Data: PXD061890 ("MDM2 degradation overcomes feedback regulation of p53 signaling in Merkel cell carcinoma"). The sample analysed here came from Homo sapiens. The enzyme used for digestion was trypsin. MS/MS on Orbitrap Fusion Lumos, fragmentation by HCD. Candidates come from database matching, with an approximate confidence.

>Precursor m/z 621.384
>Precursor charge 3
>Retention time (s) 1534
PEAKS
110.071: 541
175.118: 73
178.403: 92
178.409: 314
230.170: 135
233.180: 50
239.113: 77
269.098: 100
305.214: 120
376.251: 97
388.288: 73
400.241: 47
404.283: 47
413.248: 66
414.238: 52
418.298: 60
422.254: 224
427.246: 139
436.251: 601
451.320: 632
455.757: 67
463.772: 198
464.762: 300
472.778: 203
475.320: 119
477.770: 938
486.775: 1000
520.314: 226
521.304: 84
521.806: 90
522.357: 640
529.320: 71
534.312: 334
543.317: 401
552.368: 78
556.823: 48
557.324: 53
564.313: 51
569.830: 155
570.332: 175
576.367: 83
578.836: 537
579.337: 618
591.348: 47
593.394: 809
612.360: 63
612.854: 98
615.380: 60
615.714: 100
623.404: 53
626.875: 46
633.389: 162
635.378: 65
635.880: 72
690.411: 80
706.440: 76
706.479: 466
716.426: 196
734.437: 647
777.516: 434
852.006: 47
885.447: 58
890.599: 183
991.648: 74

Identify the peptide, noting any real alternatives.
{"(tmtpro)-AVTGTHTLALAAK(tmtpro)": "firm"}

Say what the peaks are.
486.78 is b7(2+), 477.77 is b7-H2O(2+), 593.39 is y3, 734.44 is b5, 522.36 is y2, 451.32 is y1, 579.34 is b9(2+) iso1, 436.25 is b6(2+), 110.07 is imm. H, 578.84 is b9(2+), 706.48 is y4, 777.52 is y5, 543.32 is b8(2+), 534.31 is b8-H2O(2+), 716.43 is b5-H2O, 890.60 is y6, 570.33 is b9-H2O(2+) iso1, 633.39 is b4, 569.83 is b9-H2O(2+), 427.25 is b6-H2O(2+), 305.21 is cleaved tag, 475.32 is b2, 376.25 is b1, 576.37 is b3, 239.11 is int(TH), 706.44 is a5, 991.65 is y7, 635.88 is b10(2+) iso1, 635.38 is b10(2+), 615.38 is y9(2+)

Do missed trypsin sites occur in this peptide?
None present.